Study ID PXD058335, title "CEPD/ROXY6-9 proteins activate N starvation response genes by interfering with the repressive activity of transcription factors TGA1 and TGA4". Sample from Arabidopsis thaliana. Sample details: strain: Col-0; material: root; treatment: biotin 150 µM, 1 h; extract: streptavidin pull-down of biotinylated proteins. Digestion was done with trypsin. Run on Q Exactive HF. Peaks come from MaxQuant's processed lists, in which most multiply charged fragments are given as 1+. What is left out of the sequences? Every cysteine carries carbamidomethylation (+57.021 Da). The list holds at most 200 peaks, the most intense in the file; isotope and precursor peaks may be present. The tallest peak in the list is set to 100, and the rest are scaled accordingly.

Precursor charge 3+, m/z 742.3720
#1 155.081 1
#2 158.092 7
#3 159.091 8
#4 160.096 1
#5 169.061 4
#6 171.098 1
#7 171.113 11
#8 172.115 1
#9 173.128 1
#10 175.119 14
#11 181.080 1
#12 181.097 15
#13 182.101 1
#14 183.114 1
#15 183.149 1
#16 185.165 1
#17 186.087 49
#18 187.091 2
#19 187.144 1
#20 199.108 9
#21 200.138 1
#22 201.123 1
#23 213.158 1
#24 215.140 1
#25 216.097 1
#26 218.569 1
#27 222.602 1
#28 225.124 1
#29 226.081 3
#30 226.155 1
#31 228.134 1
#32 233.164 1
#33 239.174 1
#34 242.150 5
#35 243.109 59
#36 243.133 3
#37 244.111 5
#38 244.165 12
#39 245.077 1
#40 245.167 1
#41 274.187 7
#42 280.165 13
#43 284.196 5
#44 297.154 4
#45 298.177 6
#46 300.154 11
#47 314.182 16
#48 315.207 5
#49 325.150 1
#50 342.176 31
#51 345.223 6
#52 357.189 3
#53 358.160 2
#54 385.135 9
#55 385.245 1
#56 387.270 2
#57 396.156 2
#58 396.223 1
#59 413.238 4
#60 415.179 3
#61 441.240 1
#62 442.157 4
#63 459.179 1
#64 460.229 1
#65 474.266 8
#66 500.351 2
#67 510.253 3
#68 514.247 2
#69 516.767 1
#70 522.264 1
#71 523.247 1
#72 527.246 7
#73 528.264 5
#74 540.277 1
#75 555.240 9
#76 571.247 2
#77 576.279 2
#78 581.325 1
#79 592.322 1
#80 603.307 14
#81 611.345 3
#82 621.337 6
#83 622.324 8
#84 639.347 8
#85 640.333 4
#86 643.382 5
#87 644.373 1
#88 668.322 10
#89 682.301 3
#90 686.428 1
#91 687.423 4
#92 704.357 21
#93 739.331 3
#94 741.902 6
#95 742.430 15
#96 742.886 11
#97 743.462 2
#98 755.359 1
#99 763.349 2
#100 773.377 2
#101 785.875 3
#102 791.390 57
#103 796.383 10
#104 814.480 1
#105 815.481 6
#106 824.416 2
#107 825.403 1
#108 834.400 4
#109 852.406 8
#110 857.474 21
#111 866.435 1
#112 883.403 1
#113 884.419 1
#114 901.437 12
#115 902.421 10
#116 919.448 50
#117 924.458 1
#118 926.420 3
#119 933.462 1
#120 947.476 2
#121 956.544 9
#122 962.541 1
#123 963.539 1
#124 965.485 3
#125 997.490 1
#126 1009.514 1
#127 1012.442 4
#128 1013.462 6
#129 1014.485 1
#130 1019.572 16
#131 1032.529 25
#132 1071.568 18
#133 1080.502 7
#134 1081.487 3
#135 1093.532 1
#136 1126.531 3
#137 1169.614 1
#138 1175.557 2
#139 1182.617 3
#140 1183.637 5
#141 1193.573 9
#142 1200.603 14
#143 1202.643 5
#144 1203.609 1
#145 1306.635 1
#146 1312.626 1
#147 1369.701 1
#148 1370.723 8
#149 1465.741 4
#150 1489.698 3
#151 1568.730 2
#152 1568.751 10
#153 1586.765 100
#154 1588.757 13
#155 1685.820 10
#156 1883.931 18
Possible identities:
1. NAGVPTVPGS[+27.9949]DGLLQSTEEAVR (85%)
2. another sequence or form (15%)
PTMs: formylation on S10
Chemical formula: C93H153N27O36
Calculated monoisotopic mass: 2224.0972 Da
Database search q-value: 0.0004
Measured neutral mass: 2224.094 Da
Explained peaks: 175.12 = y1+, 274.19 = y2+, 345.22 = y3+, 474.27 = y4+, 603.31 = y5+, 704.36 = y6+, 791.39 = y7+, 919.45 = y8+, 460.23 = y8++, 1032.53 = y9+, 516.77 = y9++, 1202.64 = y11+, 1489.70 = y14+, 1586.77 = y15+, 1685.82 = y16+, 1883.93 = y18+, 186.09 = b2+, 243.11 = b3+, 342.18 = b4+, 540.28 = b6+, 639.35 = b7+, 1080.50 = b12+, 1193.57 = b13+, 773.38 = y7-H2O+, 901.44 = y8-H2O+, 902.42 = y8-NH3+, 1568.75 = y15-H2O+, 933.46 = y18-H2O++, 169.06 = b2-NH3+, 226.08 = b3-NH3+, 325.15 = b4-NH3+, 522.26 = b6-H2O+, 523.25 = b6-NH3+, 621.34 = b7-H2O+, 622.32 = b7-NH3+, 1175.56 = b13-H2O+, 158.09 = a2+, 314.18 = a4+, 155.08 = internal PG, 171.11 = internal GL, 173.13 = internal TV-CO, 181.10 = internal PT-H2O, 183.11 = internal TV-H2O, 199.11 = internal PT, 201.12 = internal TV, 216.10 = internal QS, 228.13 = internal AGV, 242.15 = internal LQ, 280.17 = internal VPT-H2O, 284.20 = internal GLL, 298.18 = internal VPT, 300.15 = internal EAV, 385.14 = internal PGS[+27.9949]D, 442.16 = internal PGS[+27.9949]DG, 555.24 = internal PGS[+27.9949]DGL, 172.12 = internal GL isotope, 182.10 = internal PT-H2O isotope, 187.09 = b2+ isotope, 244.11 = b3+ isotope